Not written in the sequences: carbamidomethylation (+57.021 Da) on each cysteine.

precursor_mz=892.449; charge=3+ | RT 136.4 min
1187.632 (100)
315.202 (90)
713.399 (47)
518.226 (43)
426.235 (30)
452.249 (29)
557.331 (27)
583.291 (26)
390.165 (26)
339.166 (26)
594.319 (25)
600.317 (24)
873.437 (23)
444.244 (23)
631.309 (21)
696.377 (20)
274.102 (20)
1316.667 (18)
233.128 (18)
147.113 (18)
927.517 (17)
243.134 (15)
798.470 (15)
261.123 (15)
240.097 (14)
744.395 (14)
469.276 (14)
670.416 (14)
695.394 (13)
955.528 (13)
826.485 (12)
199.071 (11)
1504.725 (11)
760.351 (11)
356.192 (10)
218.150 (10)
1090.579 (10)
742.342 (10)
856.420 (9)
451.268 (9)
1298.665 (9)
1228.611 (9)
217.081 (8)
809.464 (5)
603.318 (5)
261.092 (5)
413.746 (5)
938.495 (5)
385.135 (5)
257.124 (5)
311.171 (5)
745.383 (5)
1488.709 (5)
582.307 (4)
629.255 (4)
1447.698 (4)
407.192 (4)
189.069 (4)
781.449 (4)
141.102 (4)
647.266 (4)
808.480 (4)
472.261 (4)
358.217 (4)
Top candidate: QQVLMILESEGMEPYEQILEPAK [99%]
Mods: none
Formula: C118H191N27O39S2
Calculated mass: 2674.3234 Da
Bonds covered: 20 of 22
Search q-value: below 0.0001
Protein match: Cupin type-2 domain-containing protein (B9G79_14160, A0A1Z3NB27)
Location: 15-37
Taxon: Bdellovibrio bacteriovorus
Stretches of unproven order: S9-E10
Annotated peaks: 147.113 (y1), 189.069 (int GM), 199.071 (int ES-18), 217.081 (int ES), 218.150 (y2), 233.128 (int PY-28), 240.097 (b2-17), 243.134 (int LE), 257.124 (b2), 261.092 (int ME), 261.123 (int PY), 274.102 (int SEG), 315.202 (y3), 339.166 (b3-17), 356.192 (b3), 358.217 (int LMI), 390.165 (int EPY), 426.235 (y4-18), 444.244 (y4), 451.268 (b4-18), 452.249 (b4-17), 469.276 (b4), 472.261 (int QVLM), 518.226 (int PYEQ), 557.331 (y5), 582.307 (b5-18), 583.291 (b5-17), 594.319 (y10^2), 600.317 (b5), 631.309 (int PYEQI), 670.416 (y6), 695.394 (b6-18), 696.377 (b6-17), 713.399 (b6), 744.395 (int PYEQIL), 781.449 (y7-17), 798.470 (y7), 808.480 (b7-18), 809.464 (b7-17), 826.485 (b7), 927.517 (y8), 938.495 (b8-17), 955.528 (b8), 1090.579 (y9), 1187.632 (y10), 1228.611 (b11), 1298.665 (y11-18), 1316.667 (y11), 1447.698 (y12), 1488.709 (b13), 1504.725 (y13)

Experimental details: Protease: trypsin. Fragmentation | HCD.